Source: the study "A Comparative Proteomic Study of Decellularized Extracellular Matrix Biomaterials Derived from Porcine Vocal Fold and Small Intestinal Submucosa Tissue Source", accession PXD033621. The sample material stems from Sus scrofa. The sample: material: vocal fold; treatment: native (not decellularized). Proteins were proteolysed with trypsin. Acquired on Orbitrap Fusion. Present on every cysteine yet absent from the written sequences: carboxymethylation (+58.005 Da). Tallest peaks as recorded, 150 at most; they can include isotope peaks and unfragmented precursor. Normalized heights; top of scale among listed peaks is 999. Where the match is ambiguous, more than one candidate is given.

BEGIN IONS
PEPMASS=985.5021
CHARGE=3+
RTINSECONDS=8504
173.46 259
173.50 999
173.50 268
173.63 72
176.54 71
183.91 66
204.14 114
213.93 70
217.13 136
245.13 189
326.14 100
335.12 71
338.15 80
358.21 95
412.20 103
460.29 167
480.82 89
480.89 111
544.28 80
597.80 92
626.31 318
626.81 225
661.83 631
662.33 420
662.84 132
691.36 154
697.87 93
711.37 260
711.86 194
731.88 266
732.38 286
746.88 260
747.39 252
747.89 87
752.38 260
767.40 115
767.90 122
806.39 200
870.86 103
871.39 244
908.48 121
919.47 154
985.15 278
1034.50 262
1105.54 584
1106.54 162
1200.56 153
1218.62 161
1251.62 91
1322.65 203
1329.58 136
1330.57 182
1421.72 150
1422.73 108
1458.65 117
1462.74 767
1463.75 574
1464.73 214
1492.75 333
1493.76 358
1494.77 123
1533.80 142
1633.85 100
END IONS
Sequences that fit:
  EAHPGLFPPTFGAVAPFLADLDTTDGLGK (confidence 98%)
Mods: none; Intensity explained: 67%; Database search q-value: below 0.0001; Measured neutral mass: 2953.484 Da; Order taken from the database: E1-H3, P4-F7, P8-F11, P16-F17, T23-L27, G28-K29
Fragment ions: 204.14 [y2+]; 217.13 [internal FP-CO]; 245.13 [internal FP]; 338.15 [b3+]; 358.21 [internal LFP]; 597.80 [b11++]; 626.31 [b12++]; 626.81 [b12++ iso1]; 661.83 [b13++]; 662.33 [b13++ iso1]; 662.84 [b13++ iso2]; 691.36 [y7+]; 711.37 [b14++]; 731.88 [y14++]; 732.38 [y14++ iso1]; 746.88 [b15++]; 747.39 [b15++ iso1]; 747.89 [b15++ iso2]; 752.38 [b7+]; 767.40 [y15++]; 767.90 [y15++ iso1]; 806.39 [y8+]; 919.47 [y9+]; 1034.50 [y10+]; 1105.54 [y11+]; 1106.54 [y11+ iso1]; 1218.62 [y12+]; 1251.62 [b12+]; 1322.65 [b13+]; 1421.72 [b14+]; 1422.73 [b14+ iso1]; 1462.74 [y14+]; 1463.75 [y14+ iso1]; 1492.75 [b15+]; 1493.76 [b15+ iso1]; 1494.77 [b15+ iso2]; 1533.80 [y15+]